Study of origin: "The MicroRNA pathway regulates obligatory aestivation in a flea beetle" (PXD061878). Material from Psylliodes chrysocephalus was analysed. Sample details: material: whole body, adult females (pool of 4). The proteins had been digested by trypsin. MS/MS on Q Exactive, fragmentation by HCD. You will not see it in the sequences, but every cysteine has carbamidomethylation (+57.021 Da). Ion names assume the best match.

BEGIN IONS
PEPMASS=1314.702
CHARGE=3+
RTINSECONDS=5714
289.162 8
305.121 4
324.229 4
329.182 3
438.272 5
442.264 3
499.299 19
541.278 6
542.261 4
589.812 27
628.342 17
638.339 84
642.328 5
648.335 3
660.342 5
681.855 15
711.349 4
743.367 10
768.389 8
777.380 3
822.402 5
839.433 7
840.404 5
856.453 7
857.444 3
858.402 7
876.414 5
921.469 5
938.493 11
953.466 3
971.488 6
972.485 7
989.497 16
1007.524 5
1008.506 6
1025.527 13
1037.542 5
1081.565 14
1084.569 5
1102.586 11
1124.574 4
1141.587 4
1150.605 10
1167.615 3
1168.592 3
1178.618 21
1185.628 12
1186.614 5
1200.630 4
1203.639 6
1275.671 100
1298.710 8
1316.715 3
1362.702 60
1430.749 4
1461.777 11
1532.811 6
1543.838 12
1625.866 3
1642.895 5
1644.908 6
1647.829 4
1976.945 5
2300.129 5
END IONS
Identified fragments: y3+ 289.162; y5+ 499.299; y6+ 628.342; y7+ 743.367; y8+ 856.453; y10+ 1081.565; y11+ 1178.618; y11++ 589.812; y12+ 1275.671; y12++ 638.339; y13+ 1362.702; y13++ 681.855; y14+ 1461.777; y15+ 1532.811; y16+ 1647.829; y22++ 1150.605; b6+ 660.342; b8+ 876.414; b9+ 989.497; b10+ 1102.586; b11+ 1203.639; b12+ 1316.715; b13+ 1430.749; b14+ 1543.838; y8-NH3+ 839.433; y22-H2O++ 1141.587; b6-H2O+ 642.328; b8-H2O+ 858.402; b9-H2O+ 971.488; b10-H2O+ 1084.569; b11-H2O+ 1185.628; b11-NH3+ 1186.614; b12-H2O+ 1298.710; int(PII) 324.229; int(TLN) 329.182; int(PIIN) 438.272; int(ITLN) 442.264; int(PPPQID) 648.335; b9-H2O+ isotope 972.485
Assignment: NLMSTLSELITLNIVPIINTNDAVSPPPQIDEPIGGR (99%)
Modifications: none
Formula: C173H289N45O57S
Calculated monoisotopic mass: 3941.0820 Da
Cleavages seen: 21 of 36
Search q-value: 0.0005
Source protein: Uncharacterized protein (PSYICH_LOCUS665, A0A9P0CKB1)
Position in protein: 194-230
Taxon: Psylliodes chrysocephalus
Stretches of unproven order: N1-L6, S7-E8, P16-N21, P28-Q29, P33-I34, G35-R37